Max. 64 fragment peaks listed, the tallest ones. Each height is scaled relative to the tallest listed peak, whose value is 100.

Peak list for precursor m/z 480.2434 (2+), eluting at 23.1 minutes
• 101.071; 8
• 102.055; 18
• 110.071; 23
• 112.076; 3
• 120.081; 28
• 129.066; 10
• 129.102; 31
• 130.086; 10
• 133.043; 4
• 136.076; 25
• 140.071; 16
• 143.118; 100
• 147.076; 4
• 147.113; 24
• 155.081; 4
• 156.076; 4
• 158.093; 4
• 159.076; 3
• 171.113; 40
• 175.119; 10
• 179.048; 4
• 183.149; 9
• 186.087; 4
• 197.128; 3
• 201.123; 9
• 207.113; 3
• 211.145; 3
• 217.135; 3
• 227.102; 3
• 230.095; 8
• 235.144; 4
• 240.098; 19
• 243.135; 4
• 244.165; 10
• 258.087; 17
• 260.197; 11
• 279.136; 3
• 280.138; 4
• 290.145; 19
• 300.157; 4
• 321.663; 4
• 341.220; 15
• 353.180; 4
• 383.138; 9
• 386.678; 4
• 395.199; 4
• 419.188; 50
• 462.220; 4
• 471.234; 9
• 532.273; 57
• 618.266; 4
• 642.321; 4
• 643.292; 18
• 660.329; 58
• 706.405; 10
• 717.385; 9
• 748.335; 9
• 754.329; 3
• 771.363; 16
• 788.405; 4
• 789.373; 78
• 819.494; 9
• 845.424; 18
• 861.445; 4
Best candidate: GLEQIERD, 99%
Modified residues: none
Calculated mass: 958.4720 Da
Precursor error: +0.3 ppm
Share of listed intensity explained: 52%
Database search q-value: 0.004
Specificity: one end was not made by the enzyme
Order not fixed by the main ion series: G1-L2, R7-D8
Peak annotations: {"290.15": "y2+", "419.19": "y3+", "532.27": "y4+", "660.33": "y5+", "789.37": "y6+", "171.11": "b2+", "300.16": "b3+", "642.32": "y5-H2O+", "321.66": "y5-H2O++", "771.36": "y6-H2O+", "386.68": "y6-NH3++", "143.12": "a2+", "471.23": "precursor-H2O++", "243.14": "int LE", "101.07": "imm. Q", "102.06": "imm. E"}

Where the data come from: Sample conditions: run type: standard; material: synthetic tryptic peptide pool. MS instrument: Orbitrap Fusion ETD | fragmentation: HCD. Material: synthetic peptides.